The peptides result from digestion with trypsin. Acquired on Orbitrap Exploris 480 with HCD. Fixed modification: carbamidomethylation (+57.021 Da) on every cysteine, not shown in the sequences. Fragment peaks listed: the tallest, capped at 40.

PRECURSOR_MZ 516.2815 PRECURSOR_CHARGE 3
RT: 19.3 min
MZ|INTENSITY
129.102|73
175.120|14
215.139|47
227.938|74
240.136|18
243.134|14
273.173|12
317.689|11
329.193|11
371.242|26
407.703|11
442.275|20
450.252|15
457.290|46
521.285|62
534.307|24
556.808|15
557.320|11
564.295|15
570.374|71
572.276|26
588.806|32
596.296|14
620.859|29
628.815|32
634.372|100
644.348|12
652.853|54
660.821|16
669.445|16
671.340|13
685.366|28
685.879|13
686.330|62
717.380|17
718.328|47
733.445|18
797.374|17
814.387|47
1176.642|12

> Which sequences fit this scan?
LEKAENEVLAM(+15.99)RK
Confidence: high
Other contenders: none close

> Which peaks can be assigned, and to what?
450.25 is y3 +M(+15.99)RK, 521.29 is y4 +A, 634.37 is y5 +L, 317.69 is y5++, 733.45 is y6 +V, 588.81 is y10++, 652.85 is y11++ +K, 717.38 is y12++ +E, 243.13 is b2 +LE, 814.39 is b7, 407.70 is b7++, 129.10 is y1-H2O, 457.29 is y4-CH4SO, 570.37 is y5-CH4SO, 669.45 is y6-CH4SO, 556.81 is y10-CH4SO++, 644.35 is y11-NH3++, 797.37 is b7-NH3, 215.14 is a2